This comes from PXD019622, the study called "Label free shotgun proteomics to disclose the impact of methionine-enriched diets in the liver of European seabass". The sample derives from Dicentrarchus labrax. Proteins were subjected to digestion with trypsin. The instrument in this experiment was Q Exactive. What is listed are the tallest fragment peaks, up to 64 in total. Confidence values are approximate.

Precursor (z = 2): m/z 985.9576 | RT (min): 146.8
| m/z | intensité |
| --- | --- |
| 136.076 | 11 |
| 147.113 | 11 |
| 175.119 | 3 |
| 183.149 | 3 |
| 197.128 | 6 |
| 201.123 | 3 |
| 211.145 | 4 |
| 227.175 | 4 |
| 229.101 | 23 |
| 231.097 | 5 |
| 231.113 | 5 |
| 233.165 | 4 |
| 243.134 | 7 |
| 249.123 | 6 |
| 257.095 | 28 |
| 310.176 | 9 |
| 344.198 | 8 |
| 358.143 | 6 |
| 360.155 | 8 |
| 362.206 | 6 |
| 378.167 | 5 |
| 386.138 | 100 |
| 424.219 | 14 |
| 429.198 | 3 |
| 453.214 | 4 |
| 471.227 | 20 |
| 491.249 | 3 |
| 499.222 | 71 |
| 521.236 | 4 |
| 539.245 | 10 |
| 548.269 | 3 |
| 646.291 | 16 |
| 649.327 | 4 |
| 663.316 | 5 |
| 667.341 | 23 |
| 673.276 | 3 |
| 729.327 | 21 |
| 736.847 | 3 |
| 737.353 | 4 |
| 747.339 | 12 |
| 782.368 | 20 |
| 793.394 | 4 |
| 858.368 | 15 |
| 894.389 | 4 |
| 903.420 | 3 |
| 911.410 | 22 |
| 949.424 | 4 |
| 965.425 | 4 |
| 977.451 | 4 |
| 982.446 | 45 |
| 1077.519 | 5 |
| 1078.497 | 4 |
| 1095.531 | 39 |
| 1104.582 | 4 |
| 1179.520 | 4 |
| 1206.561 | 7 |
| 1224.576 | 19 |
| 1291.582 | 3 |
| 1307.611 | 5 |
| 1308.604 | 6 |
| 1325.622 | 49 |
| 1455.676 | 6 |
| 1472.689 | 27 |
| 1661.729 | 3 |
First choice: C[+39.9949]LELFTELAEDKDNYK (likely)
Neutral mass: 1969.901 Da
Fragment ions:
- imm Y, 136.076
- y1, 147.113
- a2, 229.101
- internal-TE, 231.097
- internal-FT-H2O, 231.113
- internal-LE, 243.134
- internal-FT, 249.123
- b2, 257.095
- y2, 310.176
- internal-LFT-H2O, 344.198
- a3, 358.143
- internal-FTE-H2O, 360.155
- internal-LFT, 362.206
- internal-FTE, 378.167
- b3, 386.138
- y3, 424.219
- internal-LAED, 429.198
- a4, 471.227
- internal-ELFT, 491.249
- b4, 499.222
- y4-H2O, 521.236
- y4, 539.245
- y9²⁺, 548.269
- b5, 646.291
- y5-H2O, 649.327
- y11²⁺, 663.316
- y5, 667.341
- b6-H2O, 729.327
- y12²⁺, 736.847
- y12²⁺ M+1, 737.353
- b6, 747.339
- y6, 782.368
- y13²⁺, 793.394
- b7-H2O, 858.368
- y7-NH3, 894.389
- y7, 911.410
- y8-NH3, 965.425
- precursor-NH3²⁺, 977.451
- y8, 982.446
- y9-H2O, 1077.519
- y9-NH3, 1078.497
- y9, 1095.531
- y10-H2O, 1206.561
- y10, 1224.576
- y11-H2O, 1307.611
- y11-NH3, 1308.604
- y11, 1325.622
- y12-NH3, 1455.676
- y12, 1472.689
- b14, 1661.729